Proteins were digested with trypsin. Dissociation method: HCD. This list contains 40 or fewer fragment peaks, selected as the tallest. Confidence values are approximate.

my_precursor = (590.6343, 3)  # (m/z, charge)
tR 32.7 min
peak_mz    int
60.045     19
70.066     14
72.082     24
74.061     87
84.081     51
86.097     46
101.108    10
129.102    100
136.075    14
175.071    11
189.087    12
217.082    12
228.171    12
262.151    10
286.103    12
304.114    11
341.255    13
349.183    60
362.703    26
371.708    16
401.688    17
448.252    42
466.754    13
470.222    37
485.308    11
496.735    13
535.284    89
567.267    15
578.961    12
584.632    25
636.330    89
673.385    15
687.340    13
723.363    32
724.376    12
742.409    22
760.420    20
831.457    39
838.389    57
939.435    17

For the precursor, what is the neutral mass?
Multiplying (m/z − 1.00728) by 3 gives a neutral mass of 1768.881 Da.

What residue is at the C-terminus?
That is arginine (R).

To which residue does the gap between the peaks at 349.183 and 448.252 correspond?
A residue mass of 99.068, that of valine (V), matches the observed gap of 99.069.

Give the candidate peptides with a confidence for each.
KVLGSSTSATN[+0.9840]STSVSSR (0.99)

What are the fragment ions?
262.151 = y2; 349.183 = y3; 448.252 = y4; 535.284 = y5; 636.330 = y6; 723.363 = y7; 838.389 = y8; 939.435 = y9; 470.222 = y9++; 228.171 = b2; 341.255 = b3; 485.308 = b5; 673.385 = b7; 760.420 = b8; 831.457 = b9; 466.754 = b10++; 496.735 = y10-H2O++; 742.409 = b8-H2O; 371.708 = b8-H2O++; 101.108 = a1; 584.632 = precursor-H2O+++; 175.071 = int SS; 189.087 = int ST; 217.082 = int TN[+0.9840]; 286.103 = int TN[+0.9840]S-H2O; 304.114 = int TN[+0.9840]S; 60.045 = immonium S; 72.082 = immonium V; 74.061 = immonium T; 84.081 = immonium K-NH3; 86.097 = immonium L/I

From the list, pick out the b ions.
b2, b3, b5, b7, b8, b9 and b10.